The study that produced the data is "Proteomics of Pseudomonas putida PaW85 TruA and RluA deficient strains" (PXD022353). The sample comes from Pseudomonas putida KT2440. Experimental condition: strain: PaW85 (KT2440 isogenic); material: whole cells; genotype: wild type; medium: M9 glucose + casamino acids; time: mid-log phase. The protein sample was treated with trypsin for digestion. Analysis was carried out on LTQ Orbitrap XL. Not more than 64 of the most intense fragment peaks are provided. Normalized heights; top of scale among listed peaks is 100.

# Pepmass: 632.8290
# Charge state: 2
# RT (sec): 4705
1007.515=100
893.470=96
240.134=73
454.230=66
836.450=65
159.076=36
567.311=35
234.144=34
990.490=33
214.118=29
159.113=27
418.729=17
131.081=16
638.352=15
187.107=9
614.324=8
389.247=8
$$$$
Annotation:
234.144  y(2) +SK
454.230  y(4) +GY
567.311  y(5) +L
638.352  y(6) +A
836.450  y(8) +PT
418.729  y(8)^2
893.470  y(9) +G
1007.515  y(10) +N
159.076  b(2) +AS
990.490  y(10)-17
240.134  b(3)-18
131.081  a(2)
159.113  internal SV-28
187.107  internal SV
214.118  internal VN
Possible identities:
#1 ASVNGPTALGYSK (99%)
Modified residues: none | Elemental formula: C55H89N15O19 | Calculated monoisotopic mass: 1263.6459 Da | Error: -2.0 ppm | Explained intensity: 98% | Bonds covered: 8 of 12 | Protein's organism: Pseudomonas putida | Order not fixed by the main ion series: A1-S2, P6-T7, G10-Y11, S12-K13